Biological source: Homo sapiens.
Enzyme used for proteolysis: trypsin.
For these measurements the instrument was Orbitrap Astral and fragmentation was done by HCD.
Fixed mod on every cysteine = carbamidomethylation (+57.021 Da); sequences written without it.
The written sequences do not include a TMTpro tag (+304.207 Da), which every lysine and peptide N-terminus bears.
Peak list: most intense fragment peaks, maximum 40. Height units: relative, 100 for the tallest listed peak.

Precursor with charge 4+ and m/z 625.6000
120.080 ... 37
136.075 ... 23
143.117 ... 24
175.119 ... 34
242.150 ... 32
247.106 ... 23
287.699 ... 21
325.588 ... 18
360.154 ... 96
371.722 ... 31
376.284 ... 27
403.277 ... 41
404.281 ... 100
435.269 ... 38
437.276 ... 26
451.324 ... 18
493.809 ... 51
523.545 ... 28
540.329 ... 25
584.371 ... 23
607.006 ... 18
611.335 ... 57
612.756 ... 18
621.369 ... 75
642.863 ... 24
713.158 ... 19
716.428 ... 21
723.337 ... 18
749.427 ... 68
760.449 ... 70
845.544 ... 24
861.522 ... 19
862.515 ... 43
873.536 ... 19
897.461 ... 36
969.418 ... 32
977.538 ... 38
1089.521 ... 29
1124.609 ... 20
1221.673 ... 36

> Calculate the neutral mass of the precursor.
From (m/z − 1.00728) × 4 we get 2498.371 Da.

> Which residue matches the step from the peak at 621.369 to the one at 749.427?
The residue mass of glutamine (Q) is 128.059, which matches the gap of 128.058.

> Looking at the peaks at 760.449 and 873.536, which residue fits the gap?
The peaks are 113.087 apart, matching leucine or isoleucine (L/I) with residue mass 113.084.

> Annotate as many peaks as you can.
immonium F (120.080); immonium Y (136.075); y1 (175.119); int LQ (242.150); int PFD (360.154); a1 (376.284); b1 (404.281); y3 (435.269); b3-H2O (584.371); y10(2+) (611.335); y5 (621.369); y6 (749.427); b5 (760.449); a6 (845.544); y7 (862.515); b6 (873.536); y8 (977.538); y9 (1124.609); y10 (1221.673)

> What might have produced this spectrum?
VPTTGIIEYPFDLQSVIFR
Assignment confidence: 99%

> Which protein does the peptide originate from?
Guanine nucleotide-binding protein G(q) subunit alpha (GNAQ, P50148), residues 184 to 202.

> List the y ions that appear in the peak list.
y1, y3, y5, y6, y7, y8, y9 and y10.

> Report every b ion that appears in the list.
b1, b5 and b6.

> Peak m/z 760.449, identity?
You are looking at b5 at m/z 760.449, which corresponds to the first 5 residues (VPTTG), charge 1+.